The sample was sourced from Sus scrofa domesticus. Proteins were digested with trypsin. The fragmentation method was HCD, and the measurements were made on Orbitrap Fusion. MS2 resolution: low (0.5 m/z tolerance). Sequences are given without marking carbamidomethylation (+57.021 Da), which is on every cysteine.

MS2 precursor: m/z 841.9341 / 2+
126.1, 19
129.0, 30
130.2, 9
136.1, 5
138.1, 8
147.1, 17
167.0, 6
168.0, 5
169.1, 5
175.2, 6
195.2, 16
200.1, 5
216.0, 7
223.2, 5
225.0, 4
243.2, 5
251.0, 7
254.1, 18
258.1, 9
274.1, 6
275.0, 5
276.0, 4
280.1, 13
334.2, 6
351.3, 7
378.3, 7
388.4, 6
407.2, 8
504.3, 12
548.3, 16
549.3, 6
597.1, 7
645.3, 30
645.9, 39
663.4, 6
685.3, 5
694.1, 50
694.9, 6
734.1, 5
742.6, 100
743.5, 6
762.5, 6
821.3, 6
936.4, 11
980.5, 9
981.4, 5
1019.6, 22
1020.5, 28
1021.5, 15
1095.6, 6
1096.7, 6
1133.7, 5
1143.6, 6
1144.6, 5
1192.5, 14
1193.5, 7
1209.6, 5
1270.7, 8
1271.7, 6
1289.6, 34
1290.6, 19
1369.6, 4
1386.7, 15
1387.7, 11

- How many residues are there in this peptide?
  15 amino acid residues.

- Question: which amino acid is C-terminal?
  The residue is lysine (K).

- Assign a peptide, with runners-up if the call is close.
  1) AKPPPPDAFVDCLQK (prob. 0.99)

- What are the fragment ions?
  129.0 = y1-H2O | 147.1 = y1 | 200.1 = b2 | 258.1 = y2-NH3 | 280.1 = b3-NH3 | 388.4 = y3 | 548.3 = y4 | 549.3 = y4 isotope | 645.3 = y5-H2O or y11++ | 663.4 = y5 | 685.3 = b7-H2O | 694.1 = y12++ | 742.6 = y13++ | 762.5 = y6 | 980.5 = y8 | 981.4 = y8 isotope | 1020.5 = b10 | 1021.5 = b10 isotope | 1095.6 = y9 | 1192.5 = y10 | 1193.5 = y10 isotope | 1289.6 = y11 | 1290.6 = y11 isotope | 1369.6 = y12-NH3 | 1386.7 = y12 | 1387.7 = y12 isotope